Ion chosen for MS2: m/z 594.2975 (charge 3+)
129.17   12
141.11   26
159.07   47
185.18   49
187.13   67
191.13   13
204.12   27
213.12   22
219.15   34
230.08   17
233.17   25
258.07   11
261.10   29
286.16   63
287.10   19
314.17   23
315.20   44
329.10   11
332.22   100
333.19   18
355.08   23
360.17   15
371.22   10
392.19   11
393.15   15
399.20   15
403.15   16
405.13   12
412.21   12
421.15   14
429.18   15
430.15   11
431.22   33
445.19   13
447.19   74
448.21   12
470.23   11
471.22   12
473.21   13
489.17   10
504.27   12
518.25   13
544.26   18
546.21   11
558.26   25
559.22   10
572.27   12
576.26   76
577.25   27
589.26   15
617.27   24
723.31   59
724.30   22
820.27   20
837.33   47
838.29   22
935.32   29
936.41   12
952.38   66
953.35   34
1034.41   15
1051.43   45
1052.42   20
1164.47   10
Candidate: GEVIFALVDNFEDQGK (confidence 99%)
PTMs: none
Chemical formula: C80H121N19O27
Monoisotopic mass: 1779.8679 Da
Explained intensity: 63%
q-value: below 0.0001
From protein: Carbohydrate-selective porin OprB (Tery_1234, Q116J0)
Organism: Trichodesmium erythraeum
Precursor neutral mass: 1779.871 Da
Explained peaks: 159.07 = a2, 187.13 = b2, 204.12 = y2, 258.07 = a3, 286.16 = b3, 314.17 = y3-H2O, 332.22 = y3, 371.22 = a4, 399.20 = b4, 429.18 = y4-H2O, 447.19 = y4, 448.21 = y4 iso1, 473.21 = b9²⁺, 546.21 = b5, 558.26 = y5-H2O, 576.26 = y5, 577.25 = y5 iso1, 589.26 = a6, 617.27 = b6, 723.31 = y6, 724.30 = y6 iso1, 837.33 = y7, 838.29 = y7 iso1, 935.32 = y8-NH3, 936.41 = y8-NH3 iso1, 952.38 = y8, 953.35 = y8 iso1, 1034.41 = y9-NH3, 1051.43 = y9, 1052.42 = y9 iso1, 1164.47 = y10

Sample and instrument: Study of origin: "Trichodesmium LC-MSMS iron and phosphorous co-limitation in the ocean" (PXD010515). Sample source (organism): Trichodesmium erythraeum IMS101. The sample: strain: IMS101. The peptides come from proteins digested with trypsin. Instrument of acquisition: Orbitrap Fusion. MS2 resolution: low (0.5 m/z tolerance).